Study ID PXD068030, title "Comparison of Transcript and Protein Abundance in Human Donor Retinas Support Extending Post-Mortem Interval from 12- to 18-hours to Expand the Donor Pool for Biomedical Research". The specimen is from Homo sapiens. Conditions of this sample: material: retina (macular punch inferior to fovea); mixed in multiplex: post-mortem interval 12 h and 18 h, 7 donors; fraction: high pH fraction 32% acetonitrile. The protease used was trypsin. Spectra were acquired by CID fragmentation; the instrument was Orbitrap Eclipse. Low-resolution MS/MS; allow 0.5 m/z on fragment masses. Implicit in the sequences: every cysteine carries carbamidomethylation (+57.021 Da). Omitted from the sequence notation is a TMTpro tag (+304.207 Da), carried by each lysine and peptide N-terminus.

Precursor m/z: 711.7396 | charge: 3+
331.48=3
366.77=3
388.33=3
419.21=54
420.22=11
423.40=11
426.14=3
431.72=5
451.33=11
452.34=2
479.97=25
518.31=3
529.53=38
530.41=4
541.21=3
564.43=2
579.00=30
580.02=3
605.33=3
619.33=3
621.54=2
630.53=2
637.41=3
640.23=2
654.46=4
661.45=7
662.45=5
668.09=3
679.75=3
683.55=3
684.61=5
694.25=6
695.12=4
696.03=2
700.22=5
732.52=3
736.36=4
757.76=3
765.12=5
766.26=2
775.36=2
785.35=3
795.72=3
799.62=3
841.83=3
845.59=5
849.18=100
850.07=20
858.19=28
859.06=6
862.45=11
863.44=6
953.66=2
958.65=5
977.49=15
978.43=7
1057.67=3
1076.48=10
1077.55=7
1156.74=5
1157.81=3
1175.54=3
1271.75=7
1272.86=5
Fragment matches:
- y3 +PFR, 419.21
- y4 +V, 518.31
- y5 +S, 605.33
- y7 +PC, 862.45
- y8 +D, 977.49
- y9 +V, 1076.48
- y10 +V, 1175.54
- b4, 619.33
- b5 +L, 732.52
- b6 +L, 845.59
- b6 2+, 423.40
- b7 +L, 958.65
- b8 +V, 1057.67
- b8 2+, 529.53
- b9 +V, 1156.74
- b9 2+, 579.00
- b10 +D, 1271.75
- b14 2+, 858.19
- b14-H2O 2+, 849.18
- y3 isotope, 420.22
- y7 isotope, 863.44
- y8 isotope, 978.43
- y9 isotope, 1077.55
- b9 isotope, 1157.81
- b10 isotope, 1272.86
Rank 1: SAGVLLLVVDPCSVPFR (99%)
Modified residues: only the fixed ones
Chemical formula: C91[13C]7H162N22[15N]2O26S
Theoretical neutral mass: 2132.1988 Da
Error: -0.9 ppm
Intensity explained: 67%
Protein match: Cell surface hyaluronidase CEMIP2 (CEMIP2, Q9UHN6)
Residues: 1242-1258
Species: Homo sapiens
Observed mass: 2132.197 Da
Stretches of unproven order: S1-V4, P11-C12, P15-R17